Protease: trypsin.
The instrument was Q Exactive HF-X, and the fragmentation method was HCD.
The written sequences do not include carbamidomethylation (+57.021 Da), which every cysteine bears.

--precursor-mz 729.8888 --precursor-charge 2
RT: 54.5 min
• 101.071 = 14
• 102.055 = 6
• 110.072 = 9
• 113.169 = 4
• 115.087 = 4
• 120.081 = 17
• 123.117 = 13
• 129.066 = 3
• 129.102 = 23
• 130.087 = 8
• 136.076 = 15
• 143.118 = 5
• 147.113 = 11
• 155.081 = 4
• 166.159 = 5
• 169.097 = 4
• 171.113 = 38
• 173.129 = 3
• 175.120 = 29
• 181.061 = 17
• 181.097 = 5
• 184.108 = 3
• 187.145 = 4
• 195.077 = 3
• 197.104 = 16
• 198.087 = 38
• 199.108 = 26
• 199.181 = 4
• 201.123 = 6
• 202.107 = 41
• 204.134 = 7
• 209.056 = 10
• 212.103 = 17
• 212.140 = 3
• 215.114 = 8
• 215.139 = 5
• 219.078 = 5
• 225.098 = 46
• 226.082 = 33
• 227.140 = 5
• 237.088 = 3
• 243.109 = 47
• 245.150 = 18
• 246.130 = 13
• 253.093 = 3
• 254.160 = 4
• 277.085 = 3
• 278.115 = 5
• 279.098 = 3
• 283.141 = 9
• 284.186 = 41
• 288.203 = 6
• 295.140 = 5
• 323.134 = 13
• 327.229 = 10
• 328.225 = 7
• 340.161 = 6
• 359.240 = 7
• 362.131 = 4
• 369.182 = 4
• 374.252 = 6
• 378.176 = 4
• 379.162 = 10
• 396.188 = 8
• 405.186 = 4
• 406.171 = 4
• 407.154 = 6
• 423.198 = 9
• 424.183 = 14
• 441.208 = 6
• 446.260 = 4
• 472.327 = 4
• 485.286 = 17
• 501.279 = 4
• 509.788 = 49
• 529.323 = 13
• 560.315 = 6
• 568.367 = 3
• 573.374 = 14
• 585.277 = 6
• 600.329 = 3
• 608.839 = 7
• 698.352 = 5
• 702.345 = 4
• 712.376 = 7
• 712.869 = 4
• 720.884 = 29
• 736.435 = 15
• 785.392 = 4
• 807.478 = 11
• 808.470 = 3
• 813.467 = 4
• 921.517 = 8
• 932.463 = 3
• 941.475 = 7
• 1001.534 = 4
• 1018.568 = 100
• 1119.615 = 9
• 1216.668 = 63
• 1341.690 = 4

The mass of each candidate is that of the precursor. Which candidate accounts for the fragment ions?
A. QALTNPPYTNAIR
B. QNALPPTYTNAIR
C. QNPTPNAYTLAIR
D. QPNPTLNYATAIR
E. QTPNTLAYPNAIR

C.

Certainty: 99%
Fragment assignments: {"101.07": "a1", "136.08": "immonium Y", "171.11": "internal-PT-CO", "175.12": "y1", "181.10": "internal-PT-H2O", "184.11": "internal-NP-CO", "187.15": "internal-TL-CO", "199.11": "internal-PT", "212.10": "internal-NP", "215.11": "a2", "215.14": "internal-TL", "225.10": "b2-H2O", "226.08": "b2-NH3", "243.11": "b2", "283.14": "internal-PNA", "288.20": "y2", "323.13": "b3-NH3", "340.16": "b3", "359.24": "y3", "423.20": "b4-H2O", "424.18": "b4-NH3", "441.21": "b4", "472.33": "y4", "501.28": "y9-NH3(2+)", "509.79": "y9(2+)", "560.32": "y10(2+)", "573.37": "y5", "600.33": "y11-NH3(2+)", "608.84": "y11(2+)", "720.88": "p-H2O(2+)", "736.44": "y6", "807.48": "y7", "921.52": "y8", "1001.53": "y9-NH3", "1018.57": "y9", "1119.62": "y10", "1216.67": "y11"}